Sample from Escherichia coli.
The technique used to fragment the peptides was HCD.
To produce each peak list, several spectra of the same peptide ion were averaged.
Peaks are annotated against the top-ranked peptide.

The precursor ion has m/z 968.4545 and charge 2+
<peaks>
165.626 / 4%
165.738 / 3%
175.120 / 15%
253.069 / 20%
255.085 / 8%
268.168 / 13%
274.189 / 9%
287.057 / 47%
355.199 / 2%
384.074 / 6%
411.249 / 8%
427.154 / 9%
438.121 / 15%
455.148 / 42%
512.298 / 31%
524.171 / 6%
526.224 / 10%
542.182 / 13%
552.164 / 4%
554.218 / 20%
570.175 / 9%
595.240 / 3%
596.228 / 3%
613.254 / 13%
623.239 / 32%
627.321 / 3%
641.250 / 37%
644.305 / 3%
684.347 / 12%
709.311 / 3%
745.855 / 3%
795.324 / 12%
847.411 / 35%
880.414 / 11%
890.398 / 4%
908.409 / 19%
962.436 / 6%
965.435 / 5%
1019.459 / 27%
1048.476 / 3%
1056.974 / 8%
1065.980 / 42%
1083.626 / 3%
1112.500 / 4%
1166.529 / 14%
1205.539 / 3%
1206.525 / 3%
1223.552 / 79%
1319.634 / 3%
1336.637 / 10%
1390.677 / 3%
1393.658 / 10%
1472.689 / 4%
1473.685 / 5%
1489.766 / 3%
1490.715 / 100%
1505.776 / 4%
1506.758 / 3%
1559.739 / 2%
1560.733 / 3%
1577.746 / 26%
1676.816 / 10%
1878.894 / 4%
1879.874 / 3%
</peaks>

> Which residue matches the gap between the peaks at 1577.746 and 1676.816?
With a residue mass of 99.068, valine (V) matches the gap of 99.070.

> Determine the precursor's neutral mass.
(m/z − 1.00728) × 2 = 1934.894 Da.

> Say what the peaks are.
175.120  y1
268.168  internal-PGI
274.189  y2
355.199  internal-SPGI
411.249  y3
512.298  y4
627.321  y5
684.347  y6
745.855  y14++
847.411  y7
962.436  y8
1019.459  y9
1166.529  y10
1205.539  y11-H2O
1206.525  y11-NH3
1223.552  y11
1336.637  y12
1393.658  y13
1472.689  y14-H2O
1473.685  y14-NH3
1490.715  y14
1559.739  y15-H2O
1560.733  y15-H2O iso1
1577.746  y15
1676.816  y16

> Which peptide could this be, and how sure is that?
#1 VC(+57.02)VSPGIGFGDYGDTHVR - 99%